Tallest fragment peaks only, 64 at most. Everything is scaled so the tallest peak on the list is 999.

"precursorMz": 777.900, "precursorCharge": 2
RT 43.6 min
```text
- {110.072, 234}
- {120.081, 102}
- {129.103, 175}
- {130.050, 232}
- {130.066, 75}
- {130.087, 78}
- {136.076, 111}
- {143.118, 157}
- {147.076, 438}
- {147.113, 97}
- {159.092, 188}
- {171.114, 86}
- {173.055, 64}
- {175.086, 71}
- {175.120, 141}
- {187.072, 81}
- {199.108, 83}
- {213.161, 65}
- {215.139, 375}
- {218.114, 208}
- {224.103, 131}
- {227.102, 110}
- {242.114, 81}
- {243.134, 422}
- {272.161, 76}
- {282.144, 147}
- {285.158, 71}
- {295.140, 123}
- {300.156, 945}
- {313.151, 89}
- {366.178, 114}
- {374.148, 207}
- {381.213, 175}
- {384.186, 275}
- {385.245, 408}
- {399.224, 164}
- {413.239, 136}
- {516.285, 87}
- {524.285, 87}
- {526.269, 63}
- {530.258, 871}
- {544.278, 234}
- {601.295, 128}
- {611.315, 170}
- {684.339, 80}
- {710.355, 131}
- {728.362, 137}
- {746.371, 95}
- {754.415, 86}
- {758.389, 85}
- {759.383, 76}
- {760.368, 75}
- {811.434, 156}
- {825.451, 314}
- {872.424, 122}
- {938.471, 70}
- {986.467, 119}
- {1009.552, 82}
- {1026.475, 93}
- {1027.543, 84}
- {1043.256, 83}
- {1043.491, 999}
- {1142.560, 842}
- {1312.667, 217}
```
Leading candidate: IEGIVGNNFSSYVR
Confidence in the match: 0.50
Competing matches: LEGIVGNNFSSYVR, 0.50
Neutral mass: 1553.785 Da
Ions assigned for the first candidate: {"175.120": "y1", "524.285": "y4", "611.315": "y5", "758.389": "y6", "872.424": "y7", "986.467": "y8", "1043.491": "y9", "1142.560": "y10", "1312.667": "y12", "243.134": "b2", "300.156": "b3", "413.239": "b4", "1026.475": "y9-NH3", "282.144": "b3-H2O", "215.139": "a2", "272.161": "a3", "385.245": "a4", "143.118": "internal-GI-CO", "171.114": "internal-GI", "187.072": "internal-EG", "213.161": "internal-IV", "399.224": "internal-EGIV", "120.081": "immonium F", "136.076": "immonium Y"}

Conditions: Proteolysis: trypsin. The measurements used Q Exactive as the mass spectrometer and HCD for fragmentation.